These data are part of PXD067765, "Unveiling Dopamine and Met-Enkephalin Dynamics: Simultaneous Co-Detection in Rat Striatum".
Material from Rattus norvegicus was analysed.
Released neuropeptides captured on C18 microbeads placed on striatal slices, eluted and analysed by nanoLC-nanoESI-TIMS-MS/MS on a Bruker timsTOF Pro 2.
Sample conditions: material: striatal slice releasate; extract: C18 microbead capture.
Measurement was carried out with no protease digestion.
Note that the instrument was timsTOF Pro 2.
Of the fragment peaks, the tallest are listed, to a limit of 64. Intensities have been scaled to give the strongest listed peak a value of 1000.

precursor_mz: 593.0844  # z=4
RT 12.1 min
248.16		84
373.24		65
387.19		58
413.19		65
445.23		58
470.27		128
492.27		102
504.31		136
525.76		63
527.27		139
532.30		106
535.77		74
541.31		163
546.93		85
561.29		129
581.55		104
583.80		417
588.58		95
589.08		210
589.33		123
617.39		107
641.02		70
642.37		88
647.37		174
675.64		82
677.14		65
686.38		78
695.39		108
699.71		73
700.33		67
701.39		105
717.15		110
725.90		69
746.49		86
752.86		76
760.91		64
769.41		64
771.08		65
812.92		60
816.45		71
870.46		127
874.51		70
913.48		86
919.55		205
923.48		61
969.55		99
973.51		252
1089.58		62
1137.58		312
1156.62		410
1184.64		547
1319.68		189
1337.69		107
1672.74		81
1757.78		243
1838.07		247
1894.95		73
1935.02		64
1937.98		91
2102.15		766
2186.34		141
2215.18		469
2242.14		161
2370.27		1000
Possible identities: {"GPLYTHRQPSVTISSKIQKTK": "99%"}
Modified residues: none | Formula: C105H177N31O31 | Monoisotopic mass: 2368.3227 Da | Intensity explained: 36% | Bond coverage: 13 of 20 | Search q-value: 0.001 | Source protein: Neurofilament medium polypeptide (Nefm, P12839) | Measured neutral mass: 2368.308 Da | Residues the ladder does not order: Y4-T5, H6-P9, V11-T12, Q18-K19, T20-K21
Fragment matches:
248.16  y2
373.24  y6(2+)
504.31  y4
525.76  b9(2+)
588.58  p-H2O(4+)
617.39  y5
701.39  y18(3+)
725.90  b13(2+)
760.91  b14-NH3(2+)
769.41  b14(2+)
812.92  b15(2+)
919.55  y8
1137.58  b10
1156.62  y20(2+)
1319.68  b12-H2O
1337.69  b12
1838.07  y16
2102.15  y18
2215.18  y19